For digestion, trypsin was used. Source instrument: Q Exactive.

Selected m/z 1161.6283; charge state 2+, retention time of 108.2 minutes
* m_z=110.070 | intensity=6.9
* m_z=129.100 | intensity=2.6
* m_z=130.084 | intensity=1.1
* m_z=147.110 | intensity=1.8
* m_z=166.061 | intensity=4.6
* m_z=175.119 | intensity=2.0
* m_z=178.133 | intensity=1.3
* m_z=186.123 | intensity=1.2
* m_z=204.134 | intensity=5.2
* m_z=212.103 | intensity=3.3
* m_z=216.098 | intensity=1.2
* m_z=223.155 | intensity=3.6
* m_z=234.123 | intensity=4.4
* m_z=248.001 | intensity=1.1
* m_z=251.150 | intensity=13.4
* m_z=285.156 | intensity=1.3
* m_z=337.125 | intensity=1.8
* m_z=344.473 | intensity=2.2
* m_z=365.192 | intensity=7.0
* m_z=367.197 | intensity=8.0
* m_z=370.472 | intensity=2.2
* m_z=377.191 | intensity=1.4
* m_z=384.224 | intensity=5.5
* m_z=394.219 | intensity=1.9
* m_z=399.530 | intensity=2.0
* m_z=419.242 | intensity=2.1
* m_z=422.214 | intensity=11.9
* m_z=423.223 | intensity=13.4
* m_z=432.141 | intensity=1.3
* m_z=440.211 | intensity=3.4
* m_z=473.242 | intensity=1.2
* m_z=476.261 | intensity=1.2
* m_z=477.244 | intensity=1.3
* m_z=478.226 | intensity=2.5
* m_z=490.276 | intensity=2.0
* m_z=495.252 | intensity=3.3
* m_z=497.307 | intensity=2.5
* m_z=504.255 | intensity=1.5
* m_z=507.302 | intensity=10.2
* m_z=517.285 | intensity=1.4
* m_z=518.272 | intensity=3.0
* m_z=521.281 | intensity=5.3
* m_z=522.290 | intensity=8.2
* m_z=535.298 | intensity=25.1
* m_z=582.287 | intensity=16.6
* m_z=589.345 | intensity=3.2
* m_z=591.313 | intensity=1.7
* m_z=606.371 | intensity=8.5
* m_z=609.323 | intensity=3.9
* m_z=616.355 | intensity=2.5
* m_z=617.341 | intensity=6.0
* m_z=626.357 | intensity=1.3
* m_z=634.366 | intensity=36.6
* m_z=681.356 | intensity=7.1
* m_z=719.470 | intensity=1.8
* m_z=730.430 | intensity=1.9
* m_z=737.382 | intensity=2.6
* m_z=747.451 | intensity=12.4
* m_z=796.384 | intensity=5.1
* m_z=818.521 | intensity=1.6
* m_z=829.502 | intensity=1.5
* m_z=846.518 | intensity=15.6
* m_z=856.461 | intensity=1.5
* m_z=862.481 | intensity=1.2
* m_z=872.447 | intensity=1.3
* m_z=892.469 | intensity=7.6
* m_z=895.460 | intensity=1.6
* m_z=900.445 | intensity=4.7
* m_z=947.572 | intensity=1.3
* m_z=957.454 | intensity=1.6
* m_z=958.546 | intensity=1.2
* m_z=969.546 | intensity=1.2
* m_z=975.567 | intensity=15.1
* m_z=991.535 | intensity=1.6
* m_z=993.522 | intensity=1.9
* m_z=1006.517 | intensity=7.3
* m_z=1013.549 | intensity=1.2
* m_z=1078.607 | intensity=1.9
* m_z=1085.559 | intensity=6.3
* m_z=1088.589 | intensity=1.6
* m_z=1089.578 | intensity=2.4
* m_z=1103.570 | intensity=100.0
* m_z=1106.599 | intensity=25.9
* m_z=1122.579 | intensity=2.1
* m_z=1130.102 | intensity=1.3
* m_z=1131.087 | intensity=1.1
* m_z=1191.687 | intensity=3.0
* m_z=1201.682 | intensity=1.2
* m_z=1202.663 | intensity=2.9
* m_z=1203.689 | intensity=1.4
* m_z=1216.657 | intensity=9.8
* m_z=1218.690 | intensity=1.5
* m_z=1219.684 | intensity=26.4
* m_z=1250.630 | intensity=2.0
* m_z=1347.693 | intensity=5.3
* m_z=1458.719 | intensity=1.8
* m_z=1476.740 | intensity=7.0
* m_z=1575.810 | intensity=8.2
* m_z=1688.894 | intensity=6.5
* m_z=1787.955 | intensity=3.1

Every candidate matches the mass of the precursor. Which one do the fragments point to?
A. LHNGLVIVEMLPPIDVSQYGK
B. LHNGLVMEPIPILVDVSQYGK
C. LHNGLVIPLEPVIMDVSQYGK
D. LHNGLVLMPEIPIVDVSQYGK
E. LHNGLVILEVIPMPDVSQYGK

Answer: A
The counts of b and y ions that match are 25 for A, 17 for B, 17 for C, 20 for D and 17 for E.

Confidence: 99%
Fragment assignments:
m/z 147.110: y1
m/z 204.134: y2
m/z 367.197: y3
m/z 495.252: y4
m/z 582.287: y5
m/z 681.356: y6
m/z 796.384: y7
m/z 1006.517: y9
m/z 1103.570: y10
m/z 1216.657: y11
m/z 1347.693: y12
m/z 1476.740: y13
m/z 1575.810: y14
m/z 1688.894: y15
m/z 1787.955: y16
m/z 251.150: b2
m/z 365.192: b3
m/z 422.214: b4
m/z 535.298: b5
m/z 634.366: b6
m/z 747.451: b7
m/z 846.518: b8
m/z 975.567: b9
m/z 1106.599: b10
m/z 1219.684: b11
m/z 130.084: y1-17
m/z 186.123: y2-18
m/z 477.244: y4-18
m/z 478.226: y4-17
m/z 1085.559: y10-18
m/z 1458.719: y13-18
m/z 517.285: b5-18
m/z 518.272: b5-17
m/z 616.355: b6-18
m/z 617.341: b6-17
m/z 730.430: b7-17
m/z 1089.578: b10-17
m/z 1201.682: b11-18
m/z 1202.663: b11-17
m/z 862.481: b16-17^2
m/z 223.155: a2
m/z 394.219: a4
m/z 507.302: a5
m/z 606.371: a6
m/z 818.521: a8
m/z 947.572: a9
m/z 1078.607: a10
m/z 1191.687: a11
m/z 216.098: int SQ
m/z 285.156: int NGL
m/z 384.224: int NGLV
m/z 423.223: int PPID
m/z 473.242: int IVEM
m/z 522.290: int PPIDV
m/z 609.323: int PPIDVS
m/z 110.070: H immonium